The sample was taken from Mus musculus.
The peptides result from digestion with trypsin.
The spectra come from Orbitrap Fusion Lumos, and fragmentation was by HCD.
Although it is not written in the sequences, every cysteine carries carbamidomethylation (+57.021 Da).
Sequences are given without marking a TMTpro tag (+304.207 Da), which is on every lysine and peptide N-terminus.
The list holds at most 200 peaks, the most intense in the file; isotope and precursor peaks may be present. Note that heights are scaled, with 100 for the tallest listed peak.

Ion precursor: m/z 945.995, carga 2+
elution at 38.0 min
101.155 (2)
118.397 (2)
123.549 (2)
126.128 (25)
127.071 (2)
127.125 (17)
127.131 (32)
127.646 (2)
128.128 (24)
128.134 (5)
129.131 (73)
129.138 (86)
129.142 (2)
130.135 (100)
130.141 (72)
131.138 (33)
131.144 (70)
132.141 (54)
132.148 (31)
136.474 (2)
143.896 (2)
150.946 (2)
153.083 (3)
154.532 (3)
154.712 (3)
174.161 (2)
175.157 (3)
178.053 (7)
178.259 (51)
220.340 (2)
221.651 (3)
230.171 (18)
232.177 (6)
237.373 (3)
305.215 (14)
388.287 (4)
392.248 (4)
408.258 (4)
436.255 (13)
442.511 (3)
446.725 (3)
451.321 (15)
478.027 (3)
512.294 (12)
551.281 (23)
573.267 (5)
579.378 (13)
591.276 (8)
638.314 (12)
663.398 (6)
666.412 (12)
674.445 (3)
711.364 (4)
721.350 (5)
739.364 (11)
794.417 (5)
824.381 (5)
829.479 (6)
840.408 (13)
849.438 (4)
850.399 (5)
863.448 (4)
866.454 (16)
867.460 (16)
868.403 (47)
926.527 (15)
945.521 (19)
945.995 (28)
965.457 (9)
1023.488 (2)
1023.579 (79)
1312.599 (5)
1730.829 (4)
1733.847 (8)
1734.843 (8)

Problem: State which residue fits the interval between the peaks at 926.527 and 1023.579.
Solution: Delta = 97.052; match: proline (P) (residue mass 97.053).

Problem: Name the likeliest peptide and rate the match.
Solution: MDSTEPPYSQK
Reliability: 99%

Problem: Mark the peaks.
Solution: 126.128: reporter | 127.125: reporter | 127.131: reporter | 128.128: reporter | 128.134: reporter | 129.131: reporter | 129.138: reporter | 129.142: reporter | 130.135: reporter | 130.141: reporter | 131.138: reporter | 131.144: reporter | 132.141: reporter | 132.148: reporter | 305.215: whole tag | 408.258: a1+ | 436.255: b1+ | 451.321: y1+ | 512.294: y6++ | 551.281: b2+ | 573.267: int PPYSQ | 579.378: y2+ | 638.314: b3+ | 666.412: y3+ | 711.364: a4+ | 721.350: b4-H2O+ | 739.364: b4+ | 829.479: y4+ | 840.408: a5+ | 850.399: b5-H2O+ | 868.403: b5+ | 926.527: y5+ | 945.995: parent++ | 965.457: b6+ | 1023.579: y6+ | 1312.599: b9+

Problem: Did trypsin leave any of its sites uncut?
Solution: No site was missed.

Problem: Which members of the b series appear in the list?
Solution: b1, b2, b3, b4, b5, b6 and b9.

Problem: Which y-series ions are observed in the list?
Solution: y1, y2, y3, y4, y5 and y6.